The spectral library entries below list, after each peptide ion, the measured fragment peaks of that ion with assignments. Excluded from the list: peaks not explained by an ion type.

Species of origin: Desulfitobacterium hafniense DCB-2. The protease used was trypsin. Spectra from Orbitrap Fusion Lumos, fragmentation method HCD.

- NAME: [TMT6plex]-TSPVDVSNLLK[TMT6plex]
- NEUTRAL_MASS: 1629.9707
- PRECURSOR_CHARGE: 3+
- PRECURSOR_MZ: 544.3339
|mass|INTENSITY|ion|
|---:|---:|---:|
|169.0978|15|int VS-H2O|
|187.1085|78|int VS|
|200.1402|43|int NL-CO|
|202.0830|77|int SN|
|215.1035|20|int VD|
|228.1353|15|int NL|
|230.1711|191|tag ion|
|284.1253|58|int DVS-H2O|
|302.1360|19|int DVS|
|312.1568|70|int PVD|
|315.1677|19|int SNL|
|331.2195|52|b1|
|359.2514|15|y1-NH3|
|376.2777|633|y1|
|390.2570|23|a2|
|400.2416|45|b2-H2O|
|418.2521|314|b2|
|489.3625|694|y2|
|586.3792|72|a4|
|602.4467|124|y3|
|614.3743|193|b4|
|699.4641|31|y4-NH3|
|711.3900|14|b5-H2O|
|716.4904|89|y4|
|729.4016|999|b5|
|786.4962|78|y5-NH3|
|803.5227|63|y5|
|828.4704|98|b6|
|897.4922|117|b7-H2O|
|915.5030|75|b7|
|1001.5511|16|a8|
|1011.5347|23|b8-H2O|
|1029.5463|122|b8|
//
Confidence in the match: 99%

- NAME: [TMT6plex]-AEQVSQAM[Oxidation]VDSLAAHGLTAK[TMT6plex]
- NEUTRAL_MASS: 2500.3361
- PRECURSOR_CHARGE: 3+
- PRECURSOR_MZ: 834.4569
|mass|INTENSITY|ion|
|---:|---:|---:|
|110.0718|377|imm H|
|181.1091|45|int AH-CO|
|195.0885|138|int HG|
|209.1042|90|int AH|
|216.0989|70|int SQ|
|219.0807|50|int AM[Oxidation]|
|230.1712|305|tag ion|
|266.1260|57|int AHG|
|273.2136|52|a1|
|301.2089|88|b1|
|308.1731|48|int HGL|
|337.1634|38|int AAHG|
|376.2777|260|y1|
|402.2571|47|a2|
|419.2631|42|y6-H2O^2+|
|428.2683|181|y6^2+|
|430.2523|208|b2|
|447.3152|272|y2|
|530.3164|86|a3|
|548.3634|472|y3|
|558.3115|501|b3|
|599.3643|34|y10^2+|
|629.3851|116|a4|
|657.3799|516|b4|
|661.4479|241|y4|
|718.4693|999|y5|
|726.4016|105|b5-H2O|
|744.4123|301|b5|
|813.1240|39|parent-CH4SO^3+|
|813.4578|66|parent-CH4SO^3+ 13C|
|844.4763|102|a6|
|854.4605|102|b6-H2O|
|855.5287|366|y6|
|872.4714|391|b6|
|915.5134|40|a7|
|926.5661|198|y7|
|943.5083|481|b7|
|997.6031|171|y8|
|1026.5458|185|b8-CH4SO|
|1090.5442|126|b8|
|1125.6143|64|b9-CH4SO|
|1197.7194|57|y10|
|1240.6412|126|b10-CH4SO|
|1304.6395|40|b10|
|1312.7456|45|y11|
|1327.6736|75|b11-CH4SO|
|1440.7571|42|b12-CH4SO|
|1511.7953|70|b13-CH4SO|
|1582.8317|42|b14-CH4SO|
//
Confidence in the match: 99%

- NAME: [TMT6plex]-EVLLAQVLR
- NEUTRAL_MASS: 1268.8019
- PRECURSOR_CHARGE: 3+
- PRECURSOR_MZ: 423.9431
|mass|INTENSITY|ion|
|---:|---:|---:|
|101.0713|50|imm Q|
|158.0927|88|y1-NH3|
|175.1194|315|y1|
|185.1656|67|int VL-CO|
|200.1034|167|int AQ|
|200.1398|50|int QV-CO|
|213.1605|39|int VL|
|228.1348|34|int QV|
|230.1707|162|tag ion|
|271.1772|143|y2-NH3|
|288.2037|202|y2|
|299.1719|53|int AQV|
|331.2190|133|a1|
|359.2142|632|b1|
|387.2725|235|y3|
|430.2885|282|a2|
|458.2830|999|b2|
|497.3220|53|y4-H2O|
|498.3042|103|y4-NH3|
|515.3314|255|y4|
|543.3721|107|a3|
|569.3421|56|y5-NH3|
|571.3672|895|b3|
|586.3687|388|y5|
|684.4509|223|b4|
|699.4520|123|y6|
|755.4906|41|b5|
//
Confidence in the match: 99%

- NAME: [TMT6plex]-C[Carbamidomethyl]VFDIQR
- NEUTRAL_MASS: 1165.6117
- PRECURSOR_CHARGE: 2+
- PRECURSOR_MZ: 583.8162
|mass|INTENSITY|ion|
|---:|---:|---:|
|120.0814|75|imm F|
|158.0932|80|y1-NH3|
|175.1198|431|y1|
|230.1713|609|tag ion|
|286.1525|125|y2-NH3|
|303.1791|73|y2|
|362.1728|55|int VFD|
|362.2079|143|a1|
|390.2027|280|b1|
|416.2635|564|y3|
|461.2766|92|a2|
|489.2715|242|b2|
|531.2941|44|y4|
|636.3410|113|b3|
|678.3599|51|y5|
|751.3677|999|b4|
|777.4280|100|y6|
|864.4517|109|b5|
//
Confidence in the match: 99%

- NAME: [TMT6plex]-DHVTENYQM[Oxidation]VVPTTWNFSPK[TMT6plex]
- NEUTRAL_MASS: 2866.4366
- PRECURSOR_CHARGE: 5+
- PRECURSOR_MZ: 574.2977
|mass|INTENSITY|ion|
|---:|---:|---:|
|110.0719|68|imm H|
|120.0815|316|imm F|
|136.0764|246|imm Y|
|159.0926|259|imm W|
|171.1137|56|int PT-CO|
|181.0981|109|int PT-H2O|
|199.1087|70|int PT|
|230.1713|290|tag ion|
|237.1693|148|y2^2+|
|260.1406|38|int TW-CO|
|282.1464|175|int PTT-H2O|
|288.1357|53|int TW|
|291.1674|37|b3^2+|
|300.1568|71|int PTT|
|301.1309|50|int WN|
|332.6862|46|b4-H2O^2+|
|341.6917|69|b4^2+|
|345.1989|58|b1|
|376.2778|426|y1|
|406.2132|96|b5^2+|
|454.2300|63|b6-H2O^2+|
|454.2642|37|a2|
|463.2352|569|b6^2+|
|473.3312|999|y2|
|482.2589|239|b2|
|544.7671|326|b7^2+|
|560.3635|271|y3|
|581.3280|134|b3|
|600.2828|105|b8-NH3^2+|
|608.7963|376|b8^2+|
|653.8556|39|y9^2+|
|673.3081|37|b9-H2O^2+|
|673.8037|41|b9-NH3^2+|
|674.3052|45|b9-NH3^2+ 13C|
|682.3144|263|b9^2+|
|682.3753|69|b4|
|707.4323|121|y4|
|731.8480|56|b10^2+|
|811.4183|87|b5|
|821.4743|105|y5|
|925.4612|169|b6|
|1088.5242|115|b7|
|1216.5834|58|b8|
//
Confidence in the match: 99%

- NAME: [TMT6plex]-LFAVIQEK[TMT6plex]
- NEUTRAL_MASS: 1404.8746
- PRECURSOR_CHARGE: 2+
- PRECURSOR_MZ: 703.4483
|mass|INTENSITY|ion|
|---:|---:|---:|
|120.0814|62|imm F|
|219.1137|87|int FA|
|230.1712|999|tag ion|
|315.2608|305|a1|
|318.1829|42|int FAV|
|343.2558|428|b1|
|376.2776|305|y1|
|462.3297|74|a2|
|490.3252|287|b2|
|505.3213|146|y2|
|533.3669|50|a3|
|561.3627|533|b3|
|616.3525|66|y3-NH3|
|632.4357|70|a4|
|633.3801|248|y3|
|660.4311|437|b4|
|746.4645|317|y4|
|773.5157|163|b5|
|845.5314|99|y5|
|901.5750|171|b6|
|916.5705|130|y6|
|1030.6160|72|b7|
|1063.6405|272|y7|
//
Confidence in the match: 99%